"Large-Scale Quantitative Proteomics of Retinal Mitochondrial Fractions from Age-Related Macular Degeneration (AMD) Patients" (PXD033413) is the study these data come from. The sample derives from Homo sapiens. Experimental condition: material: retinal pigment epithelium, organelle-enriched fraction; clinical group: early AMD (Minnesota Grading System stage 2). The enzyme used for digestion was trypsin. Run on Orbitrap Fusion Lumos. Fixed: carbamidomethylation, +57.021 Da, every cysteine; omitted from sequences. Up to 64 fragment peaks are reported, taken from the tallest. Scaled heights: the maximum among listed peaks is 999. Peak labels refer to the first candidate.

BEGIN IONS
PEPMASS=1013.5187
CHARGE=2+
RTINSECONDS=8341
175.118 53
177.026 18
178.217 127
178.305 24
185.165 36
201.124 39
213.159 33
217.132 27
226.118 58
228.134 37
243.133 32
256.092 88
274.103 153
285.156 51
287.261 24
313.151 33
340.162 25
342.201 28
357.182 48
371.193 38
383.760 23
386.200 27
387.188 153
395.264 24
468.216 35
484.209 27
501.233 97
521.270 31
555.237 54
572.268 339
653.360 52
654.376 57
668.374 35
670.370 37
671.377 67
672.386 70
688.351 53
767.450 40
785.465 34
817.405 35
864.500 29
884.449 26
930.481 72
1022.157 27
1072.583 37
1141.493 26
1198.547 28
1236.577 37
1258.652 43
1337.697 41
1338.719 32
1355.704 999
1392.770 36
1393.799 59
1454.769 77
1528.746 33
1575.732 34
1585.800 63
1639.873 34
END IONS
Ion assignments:
ion	m/z
y1	175.118
y6	688.351
y7	817.405
y8	930.481
y11	1258.652
y12	1355.704
y13	1454.769
y15	1639.873
b3	274.103
b4	387.188
b5	501.233
b6	572.268
y12-H2O	1337.697
b3-H2O	256.092
b5-NH3	484.209
b6-NH3	555.237
int(LN)	228.134
int(LE)	243.133
int(GLN)	285.156
int(PSQ)	313.151
int(TGLN)	386.200
Match: [Formyl]-STGLNAVPSQILEGQWAAR [likely]; alternatively S[Formyl]TGLNAVPSQILEGQWAAR [unlikely]; alternatively ST[Formyl]GLNAVPSQILEGQWAAR [unlikely]
These differ only in where the modification sits.
Protein: Integrin alpha-V (ITGAV, P06756)
Organism: Homo sapiens
Measured neutral mass: 2025.023 Da